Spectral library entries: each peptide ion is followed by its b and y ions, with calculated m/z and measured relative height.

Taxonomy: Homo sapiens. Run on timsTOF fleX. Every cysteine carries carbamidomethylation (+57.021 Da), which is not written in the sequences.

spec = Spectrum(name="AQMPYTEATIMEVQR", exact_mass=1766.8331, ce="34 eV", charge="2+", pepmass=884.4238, ions=[(428.196,52,"b4"),(531.289,61,"y4"),(662.329,47,"y5"),(692.307,72,"b6"),(876.461,72,"y7"),(947.498,71,"y8"),(1076.541,48,"y9"),(1177.588,11,"y10"),(1366.602,24,"b12"),(1437.704,100,"y12")])

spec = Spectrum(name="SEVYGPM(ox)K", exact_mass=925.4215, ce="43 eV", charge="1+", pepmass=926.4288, ions=[(391.201,100,"y3"),(448.222,82,"y4"),(479.214,49,"b4"),(611.286,37,"y5"),(710.354,41,"y6"),(780.323,58,"b7")])

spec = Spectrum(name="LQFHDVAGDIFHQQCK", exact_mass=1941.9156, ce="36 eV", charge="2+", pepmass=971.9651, ions=[(526.277,12,"b4"),(563.261,100,"y4"),(740.373,74,"b6"),(960.472,23,"y7"),(983.458,40,"b9"),(1203.557,43,"y10"),(1302.626,35,"y11")])

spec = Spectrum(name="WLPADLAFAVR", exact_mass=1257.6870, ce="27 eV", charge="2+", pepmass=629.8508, ions=[(696.372,50,"b6"),(791.441,59,"y7"),(862.478,55,"y8"),(959.531,100,"y9"),(1072.615,36,"y10")])

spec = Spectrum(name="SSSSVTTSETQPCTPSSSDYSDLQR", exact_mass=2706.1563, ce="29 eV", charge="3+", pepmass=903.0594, ions=[(448.204,75,"b5"),(618.321,76,"y5"),(627.784,92,"y11++"),(650.299,65,"b7"),(678.307,77,"y12++"),(737.331,31,"b8"),(758.323,76,"y13++"),(781.384,35,"y6"),(806.849,100,"y14++"),(921.402,69,"y16++"),(967.421,19,"b10"),(983.443,45,"y8"),(1095.480,38,"b11"),(1254.560,38,"y11"),(1352.563,31,"b13"),(1453.611,33,"b14")])

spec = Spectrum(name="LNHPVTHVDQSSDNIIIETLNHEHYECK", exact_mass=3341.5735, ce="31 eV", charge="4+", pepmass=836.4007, ions=[(307.143,100,"y2"),(365.193,64,"b3"),(436.186,56,"y3"),(507.262,70,"b9++"),(561.314,76,"b5"),(571.291,69,"b10++"),(614.807,86,"b11++"),(736.308,99,"y5"),(799.421,53,"b7"),(865.351,86,"y6"),(898.489,92,"b8"),(1002.410,70,"y7"),(1101.510,52,"y18++")])

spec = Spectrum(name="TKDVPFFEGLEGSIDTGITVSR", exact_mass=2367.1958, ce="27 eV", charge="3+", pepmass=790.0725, ions=[(444.245,70,"b4"),(462.267,48,"y4"),(524.785,53,"y10++"),(541.298,64,"b5"),(567.795,100,"b10++"),(575.351,56,"y5"),(617.817,73,"y12++"),(632.316,57,"b11++"),(632.373,83,"y6"),(660.827,59,"b12++"),(688.366,58,"b6"),(704.343,75,"b13++"),(733.420,63,"y7"),(760.885,54,"b14++"),(767.391,75,"y15++"),(818.399,70,"b15++"),(848.447,95,"y8"),(868.923,85,"b16++"),(961.531,29,"y9"),(962.986,72,"y18++"),(964.477,30,"b8"),(1021.499,77,"b9"),(1048.563,50,"y10"),(1054.033,46,"b20++"),(1105.585,8,"y11"),(1263.626,39,"b11"),(1320.647,35,"b12")])

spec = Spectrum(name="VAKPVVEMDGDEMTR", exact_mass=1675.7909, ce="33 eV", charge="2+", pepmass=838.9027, ions=[(407.207,100,"y3"),(536.250,81,"y4"),(594.397,69,"b6"),(651.277,83,"y5"),(708.298,40,"y6"),(723.440,19,"b7"),(823.325,20,"y7"),(954.366,62,"y8"),(969.507,19,"b9"),(1083.408,60,"y9"),(1141.556,45,"b11"),(1182.477,32,"y10"),(1378.598,39,"y12")])

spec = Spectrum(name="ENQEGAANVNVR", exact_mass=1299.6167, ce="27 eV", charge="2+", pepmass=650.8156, ions=[(388.230,45,"y3"),(487.299,42,"y4"),(501.194,18,"b4"),(601.342,54,"y5"),(629.253,42,"b6"),(672.379,41,"y6"),(743.416,27,"y7"),(800.437,100,"y8"),(814.333,11,"b8"),(913.401,24,"b9"),(929.480,23,"y9"),(1057.538,25,"y10")])

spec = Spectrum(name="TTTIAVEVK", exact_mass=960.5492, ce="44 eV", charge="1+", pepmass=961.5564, ions=[(375.224,100,"y3"),(474.292,78,"y4"),(488.271,56,"b5"),(587.340,72,"b6"),(716.383,66,"b7"),(759.461,87,"y7"),(815.451,32,"b8")])

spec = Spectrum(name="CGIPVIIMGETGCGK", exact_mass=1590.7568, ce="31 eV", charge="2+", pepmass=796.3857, ions=[(331.143,36,"b3"),(522.234,88,"y5"),(527.265,65,"b5"),(640.349,90,"b6"),(708.298,59,"y7"),(753.433,56,"b7"),(839.339,90,"y8"),(952.423,100,"y9"),(1065.507,86,"y10"),(1261.628,73,"y12")])